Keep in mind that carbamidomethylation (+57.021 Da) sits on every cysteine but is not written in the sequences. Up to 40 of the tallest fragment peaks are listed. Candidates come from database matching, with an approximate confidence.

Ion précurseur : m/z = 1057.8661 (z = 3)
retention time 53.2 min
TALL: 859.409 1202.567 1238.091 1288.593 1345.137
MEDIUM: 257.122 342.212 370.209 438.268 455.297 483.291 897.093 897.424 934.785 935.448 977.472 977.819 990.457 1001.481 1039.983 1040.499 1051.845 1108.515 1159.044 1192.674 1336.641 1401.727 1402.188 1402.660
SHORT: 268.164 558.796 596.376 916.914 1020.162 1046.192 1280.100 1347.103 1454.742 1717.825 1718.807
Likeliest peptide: LGAGAILTASTHVFDANTGEEYPRGEIPER
Estimated probability: 90%
Also possible: -
Modified residues: none; Monoisotopic mass: 3170.5633 Da; Precursor error: +4.2 ppm; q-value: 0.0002; From protein: 2,3,4,5-tetrahydropyridine-2-carboxylate N-succinyltransferase (dapD, Q0RCS7); Residues: 201-230; Neutral mass: 3170.576 Da; Residues whose order the peaks leave open: G2-A5, A16-E21, Y22-R30
Assigned peaks: 1288.59 -> y23++ | 1345.14 -> y24++ | 1202.57 -> y21++ | 1238.09 -> y22++ | 859.41 -> y15++ | 370.21 -> b5 | 990.46 -> y17++ | 1108.52 -> y19++ | 455.30 -> a6 | 483.29 -> b6 | 342.21 -> a5 | 1039.98 -> y18++ | 257.12 -> int. GAGA | 1159.04 -> y20++ | 1051.85 -> precursor-H2O+++ | 1336.64 -> y24-NH3++ | 1192.67 -> b13 | 1717.83 -> y15 | 916.91 -> y16++ | 596.38 -> b7 | 1280.10 -> y23-NH3++ | 558.80 -> y9++ | 1454.74 -> b15 | 1020.16 -> y29+++

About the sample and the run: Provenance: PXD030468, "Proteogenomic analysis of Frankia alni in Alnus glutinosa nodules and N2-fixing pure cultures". Sampled organism(s): Frankia alni. Pellets lysed in LDS buffer with bead-beating, short SDS-PAGE, single-band in-gel reduction, iodoacetamide alkylation and trypsin digestion. NanoLC C18 60 min gradient on a Q Exactive HF, Top20 data-dependent acquisition, spectral counting. Recorded for this sample: strain: ACN14a. Proteolytic enzyme: trypsin. The instrument in this experiment was Q Exactive HF.